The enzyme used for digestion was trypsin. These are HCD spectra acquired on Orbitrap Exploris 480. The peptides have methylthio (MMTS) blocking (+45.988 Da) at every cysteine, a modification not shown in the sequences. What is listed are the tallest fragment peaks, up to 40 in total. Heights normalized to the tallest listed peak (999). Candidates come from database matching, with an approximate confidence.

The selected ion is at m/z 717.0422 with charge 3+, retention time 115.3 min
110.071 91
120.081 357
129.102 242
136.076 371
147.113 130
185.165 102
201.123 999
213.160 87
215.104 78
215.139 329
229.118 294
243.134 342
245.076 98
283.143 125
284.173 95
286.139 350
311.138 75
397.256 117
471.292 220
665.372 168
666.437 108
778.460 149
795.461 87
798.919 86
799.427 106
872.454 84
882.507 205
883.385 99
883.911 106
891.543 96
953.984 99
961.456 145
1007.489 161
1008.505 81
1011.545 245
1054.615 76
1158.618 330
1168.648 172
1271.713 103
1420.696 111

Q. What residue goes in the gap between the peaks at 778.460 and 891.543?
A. A gap of 113.083 fits leucine or isoleucine (L/I), residue mass 113.084.

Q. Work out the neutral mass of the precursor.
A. Mass (neutral) 2148.105 Da, computed as (m/z − 1.00728) × 3.

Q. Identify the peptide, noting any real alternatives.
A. LEYFEEAVNYLLGHPQVK
Probability: 99%
Alternative assignments: -

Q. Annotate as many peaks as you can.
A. 136.076 = imm Y | 120.081 = imm F | 243.134 = b2 | 215.139 = a2 | 129.102 = y1-H2O | 471.292 = y4 | 1168.648 = y10 | 665.372 = y6 | 778.460 = y7 | 147.113 = y1 | 799.427 = y14 2+ 13C | 953.984 = y16 2+ | 891.543 = y8 | 110.071 = imm H | 798.919 = y14 2+ | 872.454 = y15 2+ | 1054.615 = y9